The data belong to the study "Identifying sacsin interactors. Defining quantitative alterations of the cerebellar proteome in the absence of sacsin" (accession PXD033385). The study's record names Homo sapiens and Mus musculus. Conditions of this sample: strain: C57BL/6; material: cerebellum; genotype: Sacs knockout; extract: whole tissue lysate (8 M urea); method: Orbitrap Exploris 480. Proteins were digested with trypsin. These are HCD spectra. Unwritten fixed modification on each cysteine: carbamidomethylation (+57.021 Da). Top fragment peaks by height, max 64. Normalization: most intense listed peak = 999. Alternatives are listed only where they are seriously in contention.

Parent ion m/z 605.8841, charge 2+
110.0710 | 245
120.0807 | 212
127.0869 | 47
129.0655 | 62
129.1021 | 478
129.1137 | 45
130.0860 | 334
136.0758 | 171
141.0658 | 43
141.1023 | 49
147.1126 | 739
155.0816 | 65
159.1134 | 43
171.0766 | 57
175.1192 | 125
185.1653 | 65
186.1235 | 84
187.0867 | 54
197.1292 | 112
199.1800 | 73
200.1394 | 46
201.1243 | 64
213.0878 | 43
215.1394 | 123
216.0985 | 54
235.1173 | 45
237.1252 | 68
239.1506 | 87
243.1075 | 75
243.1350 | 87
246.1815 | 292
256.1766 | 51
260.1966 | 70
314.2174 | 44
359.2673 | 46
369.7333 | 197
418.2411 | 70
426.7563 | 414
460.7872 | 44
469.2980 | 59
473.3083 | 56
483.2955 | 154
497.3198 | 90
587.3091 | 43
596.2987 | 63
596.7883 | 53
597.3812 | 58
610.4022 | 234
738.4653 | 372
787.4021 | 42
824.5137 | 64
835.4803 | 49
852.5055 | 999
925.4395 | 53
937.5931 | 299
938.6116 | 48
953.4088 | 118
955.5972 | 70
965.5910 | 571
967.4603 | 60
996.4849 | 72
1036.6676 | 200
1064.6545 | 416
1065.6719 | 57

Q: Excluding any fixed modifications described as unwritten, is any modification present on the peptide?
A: Modifications to report: none.

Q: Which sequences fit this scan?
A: VRVAALQNLVK (99%)

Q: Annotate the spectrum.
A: 852.51 b8, 147.11 y1, 965.59 b9, 129.10 y1-H2O, 1064.65 b10, 426.76 b8^2+, 738.47 b7, 130.09 y1-NH3, 937.59 a9, 246.18 y2, 610.40 b6, 1036.67 a10, 369.73 b7^2+, 483.30 b9^2+, 497.32 b5, 239.15 b2-NH3, 243.11 int QN, 955.60 y9, 418.24 b8-NH3^2+, 824.51 a8, 473.31 y4, 256.18 b2, 835.48 b8-NH3, 359.27 y3, 129.11 R immonium